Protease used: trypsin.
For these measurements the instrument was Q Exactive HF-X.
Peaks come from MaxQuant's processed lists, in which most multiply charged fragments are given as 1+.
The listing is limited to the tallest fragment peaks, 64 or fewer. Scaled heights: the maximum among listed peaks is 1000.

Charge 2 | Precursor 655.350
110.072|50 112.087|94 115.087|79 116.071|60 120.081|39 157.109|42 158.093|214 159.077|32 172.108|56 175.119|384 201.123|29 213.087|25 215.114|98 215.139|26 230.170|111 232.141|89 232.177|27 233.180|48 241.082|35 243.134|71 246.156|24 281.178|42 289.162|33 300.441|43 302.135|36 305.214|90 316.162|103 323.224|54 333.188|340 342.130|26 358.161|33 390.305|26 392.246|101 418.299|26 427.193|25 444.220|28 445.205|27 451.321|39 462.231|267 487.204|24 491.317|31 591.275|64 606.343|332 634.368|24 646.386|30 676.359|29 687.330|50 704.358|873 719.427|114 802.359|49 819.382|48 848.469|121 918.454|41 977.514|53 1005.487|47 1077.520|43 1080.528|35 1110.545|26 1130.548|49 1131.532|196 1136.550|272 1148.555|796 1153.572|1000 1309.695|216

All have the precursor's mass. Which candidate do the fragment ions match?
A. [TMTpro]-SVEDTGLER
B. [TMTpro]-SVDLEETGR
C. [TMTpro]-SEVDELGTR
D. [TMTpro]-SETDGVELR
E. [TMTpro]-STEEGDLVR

B, peptide [TMTpro]-SVDLEETGR. b and y ions with a match: 5 for A, 14 for B, 5 for C, 3 for D and 3 for E.

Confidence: 0.99
Identified fragments: 112.087 (imm R-NH3); 157.109 (y1-H2O); 158.093 (y1-NH3); 159.077 (int TG); 175.119 (y1); 215.114 (y2-NH3); 215.139 (int LE-CO); 232.141 (y2); 243.134 (int LE); 305.214 (cleaved tag); 316.162 (y3-NH3); 333.188 (y3); 358.161 (int DLE); 392.246 (b1); 444.220 (y4-H2O); 445.205 (y4-NH3); 462.231 (y4); 487.204 (int DLEE); 491.317 (b2); 591.275 (y5); 606.343 (b3); 687.330 (y6-NH3); 704.358 (y6); 719.427 (b4); 802.359 (y7-NH3); 819.382 (y7); 848.469 (b5); 918.454 (y8); 977.514 (b6); 1309.695 (precursor)